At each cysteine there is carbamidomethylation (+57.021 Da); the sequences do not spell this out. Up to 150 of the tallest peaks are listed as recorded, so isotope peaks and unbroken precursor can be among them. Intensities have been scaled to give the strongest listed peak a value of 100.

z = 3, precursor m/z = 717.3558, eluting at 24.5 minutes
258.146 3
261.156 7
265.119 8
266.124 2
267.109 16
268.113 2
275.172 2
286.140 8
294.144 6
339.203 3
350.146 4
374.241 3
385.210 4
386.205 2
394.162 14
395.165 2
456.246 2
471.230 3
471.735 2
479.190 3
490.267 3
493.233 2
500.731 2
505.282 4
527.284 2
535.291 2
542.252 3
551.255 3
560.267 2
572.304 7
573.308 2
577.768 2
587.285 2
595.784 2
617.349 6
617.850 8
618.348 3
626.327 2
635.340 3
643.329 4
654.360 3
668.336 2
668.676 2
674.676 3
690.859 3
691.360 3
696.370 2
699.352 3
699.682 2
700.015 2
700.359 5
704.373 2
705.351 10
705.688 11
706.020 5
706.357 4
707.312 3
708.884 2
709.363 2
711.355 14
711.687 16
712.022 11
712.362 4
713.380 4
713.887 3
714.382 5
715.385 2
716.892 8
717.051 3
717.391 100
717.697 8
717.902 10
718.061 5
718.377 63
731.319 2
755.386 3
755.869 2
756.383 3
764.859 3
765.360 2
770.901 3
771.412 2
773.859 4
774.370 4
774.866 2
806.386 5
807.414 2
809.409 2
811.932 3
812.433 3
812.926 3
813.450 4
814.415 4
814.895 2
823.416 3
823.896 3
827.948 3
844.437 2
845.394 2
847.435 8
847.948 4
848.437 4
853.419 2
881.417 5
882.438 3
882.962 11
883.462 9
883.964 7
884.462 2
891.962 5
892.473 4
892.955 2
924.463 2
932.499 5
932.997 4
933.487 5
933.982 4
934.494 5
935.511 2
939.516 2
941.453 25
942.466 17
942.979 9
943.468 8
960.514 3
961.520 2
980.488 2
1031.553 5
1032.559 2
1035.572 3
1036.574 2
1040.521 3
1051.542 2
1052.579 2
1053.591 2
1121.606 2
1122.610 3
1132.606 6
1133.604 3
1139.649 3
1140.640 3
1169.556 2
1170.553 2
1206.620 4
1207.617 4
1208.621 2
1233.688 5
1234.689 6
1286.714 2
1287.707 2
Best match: EHTEIDVGHTALNEVMLNK
Match confidence: 0.99
Other candidates: n/a
Mass error: -0.8 ppm
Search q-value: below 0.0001
Neutral mass: 2149.046 Da
Residues whose order the peaks leave open: E1-H2, E4-I5, V7-G8, N13-E14, N18-K19
Interpreted peaks: 261.16 is y2 | 267.11 is b2 | 268.11 is b2 M+1 | 350.15 is b3-H2O | 374.24 is y3 | 385.21 is int. IDVG | 456.25 is int. LNEV | 479.19 is b4-H2O | 500.73 is b9-H2O^2 | 505.28 is y4 | 551.26 is b10-H2O^2 | 560.27 is b10^2 | 595.78 is b11^2 | 626.33 is y11-H2O^2 | 635.34 is y11^2 | 704.37 is y13-H2O^2 | 707.31 is b6-H2O | 711.36 is precursor-H2O^3 | 711.69 is precursor-H2O^3 M+1 | 712.02 is precursor-H2O^3 M+2 | 712.36 is precursor-H2O^3 M+3 | 713.38 is y13^2 | 713.89 is y13^2 M+1 | 764.86 is b14-H2O^2 | 765.36 is b14-H2O^2 M+1 | 770.90 is y14^2 | 773.86 is b14^2 | 814.90 is b15-NH3^2 | 847.44 is y7 | 848.44 is y7 M+1 | 881.42 is b8 | 882.96 is y16-H2O^2 | 883.46 is y16-H2O^2 M+1 | 883.96 is y16-H2O^2 M+2 | 884.46 is y16-H2O^2 M+3 | 891.96 is y16^2 | 933.49 is y17-H2O^2 | 933.98 is y17-H2O^2 M+1 | 960.51 is y8 | 961.52 is y8 M+1 | 1031.55 is y9 | 1032.56 is y9 M+1 | 1132.61 is y10 | 1133.60 is y10 M+1

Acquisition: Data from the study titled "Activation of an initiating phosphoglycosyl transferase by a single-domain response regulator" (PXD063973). Sample origin: Myxococcus xanthus DK 1622. Sample conditions: strain: DK1622 background; material: cells. Proteins were subjected to digestion with trypsin. Instrument: Orbitrap Exploris 480, HCD.